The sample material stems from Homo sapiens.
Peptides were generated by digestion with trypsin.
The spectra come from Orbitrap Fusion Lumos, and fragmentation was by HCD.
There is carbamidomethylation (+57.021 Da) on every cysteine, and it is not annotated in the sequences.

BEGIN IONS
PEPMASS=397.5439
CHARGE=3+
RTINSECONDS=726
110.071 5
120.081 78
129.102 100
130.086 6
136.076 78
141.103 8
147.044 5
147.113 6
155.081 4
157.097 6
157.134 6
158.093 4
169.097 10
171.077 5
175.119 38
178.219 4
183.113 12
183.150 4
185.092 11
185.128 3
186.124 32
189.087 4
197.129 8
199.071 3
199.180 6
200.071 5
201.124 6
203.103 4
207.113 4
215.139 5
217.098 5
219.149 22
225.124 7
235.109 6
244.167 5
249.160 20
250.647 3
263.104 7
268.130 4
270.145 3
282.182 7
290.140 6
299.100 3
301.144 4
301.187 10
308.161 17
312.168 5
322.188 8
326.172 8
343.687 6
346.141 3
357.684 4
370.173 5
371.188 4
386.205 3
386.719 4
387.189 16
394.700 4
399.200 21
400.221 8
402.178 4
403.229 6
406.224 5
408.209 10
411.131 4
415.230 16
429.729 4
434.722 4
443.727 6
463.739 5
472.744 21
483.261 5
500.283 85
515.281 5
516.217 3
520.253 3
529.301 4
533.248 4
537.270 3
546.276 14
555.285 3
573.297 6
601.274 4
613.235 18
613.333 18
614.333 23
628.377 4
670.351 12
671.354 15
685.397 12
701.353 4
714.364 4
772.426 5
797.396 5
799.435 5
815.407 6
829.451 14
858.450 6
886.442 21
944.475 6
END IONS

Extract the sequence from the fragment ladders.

Charge 3+ and m/z 397.5439 put the neutral mass of the precursor at 1189.610 Da.

Stepping through the y ions from the C-terminus, beginning from water plus a proton (19.018):
y1 175.119: +156.101 = R
y3 403.229: +228.110 = tentatively D + L/I, or E + V, or M + P, order unknown
y4 500.283: +97.054 = P
y5 628.377: +128.094 = K
y6 685.397: +57.020 = G
y7 772.426: +87.029 = S
y8 829.451: +57.025 = G
y9 944.475: +115.024 = perhaps D
Delta (MH+ - last y): 246.14 = tentatively F + V, order unknown

These steps get as far as [246.14 Da][115.024 Da]GSGKP[228.110 Da]R, leaving the gaps open.

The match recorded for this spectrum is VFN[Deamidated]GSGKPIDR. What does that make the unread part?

VF accounts for the 246.14 gap (calc. 246.137).
N[Deamidated] accounts for the 115.024 gap (calc. 115.027).
ID accounts for the 228.110 gap (calc. 228.111).
Peptide mass: 1189.609 Da (calculated).

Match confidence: firm
Fragment assignments: 120.081 = immonium F; 158.093 = y1-17; 175.119 = y1; 219.149 = a2; 250.647 = y4^2; 326.172 = int. PID; 386.205 = y3-17; 386.719 = y7^2; 394.700 = b8^2; 403.229 = y3; 406.224 = y8-18^2; 415.230 = y8^2; 463.739 = y9-18^2; 472.744 = y9^2; 483.261 = y4-17; 500.283 = y4; 537.270 = y10-18^2; 546.276 = y10^2; 628.377 = y5; 685.397 = y6; 772.426 = y7; 829.451 = y8; 944.475 = y9